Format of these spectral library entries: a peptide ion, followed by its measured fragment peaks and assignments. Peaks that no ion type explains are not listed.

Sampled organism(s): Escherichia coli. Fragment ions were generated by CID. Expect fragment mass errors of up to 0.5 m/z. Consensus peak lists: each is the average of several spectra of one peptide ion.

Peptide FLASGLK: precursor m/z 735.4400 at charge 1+
317.2 27 y_3
404.2 56 y_4
405.2 15 y_4 13C
457.2 13 y_5-H2O
458.2 29 b_5-H2O
459.2 10 b_5-H2O 13C
475.2 79 y_5
571.2 100 b_6-H2O
572.3 25 b_6-H2O 13C
589.3 49 b_6
717.3 95 prec-H2O
Estimated probability: 99%

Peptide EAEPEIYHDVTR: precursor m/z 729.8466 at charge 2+
375.2 3 y_3
490.3 4 y_4
538.2 2 b_5-H2O
565.5 52 y_9++
621.0 10 y_10-H2O++
627.3 7 y_5
628.4 2 y_5 13C
665.5 3 y_11++
669.2 2 b_6
721.0 100 prec-H2O++
790.4 13 y_6
791.4 5 y_6 13C
903.5 4 y_7
904.6 2 y_7 13C
1066.4 1 b_9-H2O
1129.5 8 y_9
1130.5 4 y_9 13C
Estimated probability: 99%

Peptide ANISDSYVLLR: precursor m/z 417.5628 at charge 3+
175.1 37 y_1
288.3 48 y_2
299.2 9 b_3
482.5 48 b_9++
500.3 82 y_4
533.7 100 y_9++
538.9 14 b_10++
Estimated probability: 99%